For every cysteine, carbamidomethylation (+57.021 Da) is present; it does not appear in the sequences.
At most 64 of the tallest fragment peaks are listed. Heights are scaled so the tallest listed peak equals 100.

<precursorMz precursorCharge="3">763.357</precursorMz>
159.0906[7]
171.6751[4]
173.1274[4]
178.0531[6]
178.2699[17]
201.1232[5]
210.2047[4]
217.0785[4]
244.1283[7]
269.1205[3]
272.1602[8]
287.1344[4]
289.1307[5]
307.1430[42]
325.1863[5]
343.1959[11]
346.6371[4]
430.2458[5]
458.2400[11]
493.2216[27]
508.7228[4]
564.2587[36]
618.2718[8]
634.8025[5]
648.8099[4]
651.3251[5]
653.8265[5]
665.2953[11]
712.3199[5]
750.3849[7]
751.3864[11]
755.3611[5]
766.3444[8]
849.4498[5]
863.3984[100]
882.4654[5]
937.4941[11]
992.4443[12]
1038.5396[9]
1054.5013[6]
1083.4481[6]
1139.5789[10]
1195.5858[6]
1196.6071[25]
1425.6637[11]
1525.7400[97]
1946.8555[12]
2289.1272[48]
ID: DKVPSAGGGIGDGGQEPTTGNW(+31.99)R (0.35)
Measured neutral mass: 2287.049 Da
Ion assignments: 159.0906 [imm W]; 244.1283 [b2]; 325.1863 [b3-H2O]; 343.1959 [b3]; 648.8099 [b15 2+]; 665.2953 [y5]; 766.3444 [y6]; 863.3984 [y7]; 882.4654 [b10]; 992.4443 [y8]; 1425.6637 [b16]

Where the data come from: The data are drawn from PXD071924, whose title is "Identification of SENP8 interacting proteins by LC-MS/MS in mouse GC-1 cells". Sample source (organism): Mus musculus. Anti-Flag immunoprecipitation from transfected GC-1 cell lysates, SDS-PAGE, in-gel reduction, alkylation and tryptic digestion, C18 StageTip cleanup; nanoLC (Easy-nLC 1200) on Orbitrap Fusion Lumos, data-dependent HCD, label-free quantification. Cleavage enzyme: trypsin. Spectra from Orbitrap Fusion Lumos. Fragments with a clear isotope pattern were recalculated as singly charged ions.